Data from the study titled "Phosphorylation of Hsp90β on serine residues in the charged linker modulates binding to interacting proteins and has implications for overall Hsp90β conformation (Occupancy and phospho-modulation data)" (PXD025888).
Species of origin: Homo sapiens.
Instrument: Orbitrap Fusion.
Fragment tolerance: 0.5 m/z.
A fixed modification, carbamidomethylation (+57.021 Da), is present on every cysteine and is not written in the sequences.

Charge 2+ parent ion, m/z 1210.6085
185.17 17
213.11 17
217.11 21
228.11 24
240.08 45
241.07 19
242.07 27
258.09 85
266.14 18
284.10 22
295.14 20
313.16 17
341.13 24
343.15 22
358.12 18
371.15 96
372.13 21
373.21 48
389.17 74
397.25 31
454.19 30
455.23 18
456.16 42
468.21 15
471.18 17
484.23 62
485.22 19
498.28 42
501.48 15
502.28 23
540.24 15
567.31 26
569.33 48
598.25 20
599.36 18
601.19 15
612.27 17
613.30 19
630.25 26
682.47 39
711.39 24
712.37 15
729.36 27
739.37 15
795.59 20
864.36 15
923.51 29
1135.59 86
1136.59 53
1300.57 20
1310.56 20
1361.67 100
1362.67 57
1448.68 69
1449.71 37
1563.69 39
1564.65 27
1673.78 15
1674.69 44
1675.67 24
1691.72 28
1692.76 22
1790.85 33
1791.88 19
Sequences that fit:
1. EQMIQVQDSPEPDQLLATLEK[Label:13C(6)15N(2)]: near certain, 99%
Chemical formula: C97[13C]6H170N24[15N]2O38S; Share of listed intensity explained: 66%; Backbone bonds with an ion: 16 of 20; Organism: Homo sapiens; Neutral mass: 2419.202 Da; Residues the ladder does not order: E1-Q2, P10-E11, P12-D13, E20-K21
Fragment matches: y2 = 284.10, y3 = 397.25, y4 = 498.28, y5 = 569.33, y6 = 682.47, y7 = 795.59, y8 = 923.51, y10 = 1135.59, y12 = 1361.67, y13 = 1448.68, y14 = 1563.69, y15 = 1691.72, y16 = 1790.85, b2 = 258.09, b3 = 389.17, b4 = 502.28, b5 = 630.25, b6 = 729.36, y2-H2O = 266.14, y15-H2O = 1673.78, b2-H2O = 240.08, b3-H2O = 371.15, b4-H2O = 484.23, b5-H2O = 612.27, b5-NH3 = 613.30, b6-H2O = 711.39, y10 M+1 = 1136.59, y12 M+1 = 1362.67, y13 M+1 = 1449.71, y14 M+1 = 1564.65, y15 M+1 = 1692.76, y16 M+1 = 1791.88